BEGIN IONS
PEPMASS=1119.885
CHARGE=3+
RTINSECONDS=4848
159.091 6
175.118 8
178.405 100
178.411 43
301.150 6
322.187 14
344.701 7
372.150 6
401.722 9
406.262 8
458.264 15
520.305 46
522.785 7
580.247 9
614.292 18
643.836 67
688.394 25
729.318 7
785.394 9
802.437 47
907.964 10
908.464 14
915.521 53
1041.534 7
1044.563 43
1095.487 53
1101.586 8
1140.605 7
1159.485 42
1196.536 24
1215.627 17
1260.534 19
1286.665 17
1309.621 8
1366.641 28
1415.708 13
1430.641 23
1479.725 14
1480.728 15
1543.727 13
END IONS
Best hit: (+304.21)-TNPANIEGNAETAQVLGLTPWM(+15.99)DYEFR (confidence 99%)
PTMs: a TMTpro tag on the N-terminus and oxidation on M22
Theoretical neutral mass: 3356.6308 Da
Matched intensity: 67%
Bond coverage: 18 of 26
Protein: Contactin-2 (CNTN2, Q02246)
Order taken from the database: P3-A4, T12-V15, G17-L18, P20-M22, Y24-E25
Assigned peaks: 175.118: y(1), 322.187: y(2), 614.292: y(4), 729.318: y(5), 1159.485: y(8), 580.247: y(8)(2+), 1260.534: y(9), 1430.641: y(11), 1543.727: y(12), 406.262: b(1), 520.305: b(2), 688.394: b(4), 802.437: b(5), 915.521: b(6), 1044.563: b(7), 1101.586: b(8), 1215.627: b(9), 1286.665: b(10), 1415.708: b(11), 1095.487: y(8)-CH4SO, 1196.536: y(9)-CH4SO, 1309.621: y(10)-CH4SO, 1366.641: y(11)-CH4SO, 1479.725: y(12)-CH4SO, 301.150: TAQ internal, 372.150: EGNA internal, 159.091: imm. W, 1480.728: y(12)-CH4SO M+1

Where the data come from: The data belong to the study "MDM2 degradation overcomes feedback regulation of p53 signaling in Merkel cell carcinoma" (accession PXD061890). The biological material was derived from Homo sapiens. The study tests whether degrading MDM2 (KTX-049, KT-253) activates p53 more potently than inhibiting it (DS-3032) in Merkel cell carcinoma. In this dataset, virus-positive MCC cell lines MKL-1 and WaGa were treated in triplicate with DMSO, KTX-049 or DS-3032 for 1 or 24 h. Their proteomes were profiled by TMT multiplexing, with each run being one fraction of a cell-line plex. Digest: trypsin. Mass spectrometer: Orbitrap Fusion Lumos. Fragmentation method: HCD.